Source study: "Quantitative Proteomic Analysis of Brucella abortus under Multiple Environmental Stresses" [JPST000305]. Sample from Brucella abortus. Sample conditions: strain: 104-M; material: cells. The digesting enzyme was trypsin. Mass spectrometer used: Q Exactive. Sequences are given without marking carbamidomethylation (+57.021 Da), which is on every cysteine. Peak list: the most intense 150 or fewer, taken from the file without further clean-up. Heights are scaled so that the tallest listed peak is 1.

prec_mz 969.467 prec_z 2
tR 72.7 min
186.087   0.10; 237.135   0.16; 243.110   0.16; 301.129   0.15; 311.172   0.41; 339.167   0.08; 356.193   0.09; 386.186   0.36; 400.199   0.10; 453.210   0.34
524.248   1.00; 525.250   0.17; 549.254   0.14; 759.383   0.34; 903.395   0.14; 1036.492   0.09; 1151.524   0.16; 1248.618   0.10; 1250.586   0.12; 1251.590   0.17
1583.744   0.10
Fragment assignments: 386.186 = y3, 549.254 = y4, 759.383 = y6, 1036.492 = y8, 1151.524 = y9, 1250.586 = y10, 186.087 = b2, 243.110 = b3, 356.193 = b4, 339.167 = b4-NH3, 453.210 = b5-NH3, 524.248 = b6-NH3, 237.135 = internal HV, 301.129 = internal YH, 400.199 = internal YHV, 525.250 = b6-NH3 13C, 1251.590 = y10 13C
Match: QGGLNAFVDYNPIYHVM
ID confidence: 0.99
Modified residues: none
Calculated monoisotopic mass: 1936.9142 Da
Matched intensity: 83%
Bond coverage: 9 of 16
From protein: Transport permease protein (rfbD, Q57EK5)
Species: Brucella abortus
Neutral mass: 1936.919 Da
Specificity: one end was not made by the enzyme